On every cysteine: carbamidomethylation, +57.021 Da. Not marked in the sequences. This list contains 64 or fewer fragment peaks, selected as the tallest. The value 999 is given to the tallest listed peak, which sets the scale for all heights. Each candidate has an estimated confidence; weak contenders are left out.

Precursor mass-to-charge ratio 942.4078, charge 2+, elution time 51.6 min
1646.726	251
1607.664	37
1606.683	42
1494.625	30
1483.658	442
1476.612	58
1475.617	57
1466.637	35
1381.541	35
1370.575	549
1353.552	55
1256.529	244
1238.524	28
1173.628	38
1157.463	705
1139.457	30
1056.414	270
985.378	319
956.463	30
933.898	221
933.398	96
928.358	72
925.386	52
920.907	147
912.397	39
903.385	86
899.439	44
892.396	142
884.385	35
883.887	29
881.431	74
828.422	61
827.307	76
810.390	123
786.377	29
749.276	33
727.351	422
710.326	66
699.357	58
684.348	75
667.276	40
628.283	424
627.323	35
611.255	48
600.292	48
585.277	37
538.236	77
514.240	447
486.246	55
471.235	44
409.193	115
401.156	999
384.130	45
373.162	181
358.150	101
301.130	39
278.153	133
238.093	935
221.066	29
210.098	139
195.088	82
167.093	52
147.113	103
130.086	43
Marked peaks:
y1-NH3: 130.086
y1: 147.113
a2: 210.098
b2: 238.093
y2: 278.153
int. HY: 301.130
a3: 373.162
b3: 401.156
y3: 409.193
a4: 486.246
b4: 514.240
y4: 538.236
a5: 600.292
b5-NH3: 611.255
b5: 628.283
y5: 667.276
a6: 699.357
b6-NH3: 710.326
b6: 727.351
b7-H2O: 810.390
y6: 827.307
b8-H2O: 881.431
y15-NH3²⁺: 883.887
y15-NH3²⁺ 13C: 884.385
y15²⁺: 892.396
b8: 899.439
y7: 928.358
p-H2O²⁺: 933.398
p-NH3²⁺: 933.898
b9: 956.463
y8: 985.378
y9: 1056.414
y10-H2O: 1139.457
y10: 1157.463
y11-H2O: 1238.524
y11: 1256.529
y12-NH3: 1353.552
y12: 1370.575
y13-NH3: 1466.637
b13: 1475.617
b13 13C: 1476.612
y13: 1483.658
y14: 1646.726
Leading candidate: [Carbamyl]-GHYLNVTAGTCEEMMK
Probability: 90%
Also possible: none
PTMs: carbamylation on the N-terminus
Calculated mass: 1882.8012 Da
Share of listed intensity explained: 88%
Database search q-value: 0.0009
Protein match: Ribulose bisphosphate carboxylase large chain (cbbL, P54205)
Taxon: Synechocystis sp.
Measured neutral mass: 1882.801 Da
Residues whose order the peaks leave open: none

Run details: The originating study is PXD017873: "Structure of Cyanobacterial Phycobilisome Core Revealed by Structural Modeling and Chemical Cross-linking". The sample was sourced from Synechocystis sp. PCC 6803 substr. GT-S. Conditions of this sample: treatment: BS3 chemical cross-linking. The peptides come from proteins digested with trypsin. Instrument of acquisition: Q Exactive HF.